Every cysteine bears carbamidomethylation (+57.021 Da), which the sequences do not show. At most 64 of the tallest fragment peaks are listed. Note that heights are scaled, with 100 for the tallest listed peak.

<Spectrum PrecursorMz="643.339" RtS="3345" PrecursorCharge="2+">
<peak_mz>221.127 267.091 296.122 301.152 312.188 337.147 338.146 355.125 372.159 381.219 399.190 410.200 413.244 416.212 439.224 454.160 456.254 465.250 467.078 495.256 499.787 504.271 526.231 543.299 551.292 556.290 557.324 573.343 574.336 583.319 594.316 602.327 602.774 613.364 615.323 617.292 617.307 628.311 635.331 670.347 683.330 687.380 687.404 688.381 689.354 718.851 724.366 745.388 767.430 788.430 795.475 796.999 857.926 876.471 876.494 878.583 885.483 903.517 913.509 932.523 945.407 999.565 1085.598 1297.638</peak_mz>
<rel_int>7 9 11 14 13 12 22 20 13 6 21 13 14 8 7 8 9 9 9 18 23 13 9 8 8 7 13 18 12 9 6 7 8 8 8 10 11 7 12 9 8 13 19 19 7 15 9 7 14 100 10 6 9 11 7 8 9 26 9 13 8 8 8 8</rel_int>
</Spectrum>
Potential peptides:
- AESPITNVEAVR: high
Modified residues: none
Molecular formula: C54H92N16O20
Monoisotopic mass: 1284.6674 Da
Backbone bonds with an ion: 5 of 11
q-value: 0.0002
From protein: Probable 5-methyltetrahydropteroyltriglutamate--homocysteine methyltransferase (met26, Q9UT19)
Protein positions: 393-404
Peaks accounted for: {"y5": 573.343, "y6 +N": 687.380, "y7 +T": 788.430, "y9++ +PI": 499.787, "y10 +S": 1085.598, "y10++": 543.299, "y4-H2O": 456.254}

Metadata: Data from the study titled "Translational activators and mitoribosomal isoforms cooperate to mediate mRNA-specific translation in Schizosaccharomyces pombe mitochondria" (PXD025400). The sample analysed here came from Schizosaccharomyces pombe 927. Sample details: material: mitochondria; extract: anti-cMyc immunoprecipitate. Cleaved with trypsin. For these measurements the instrument was timsTOF Pro.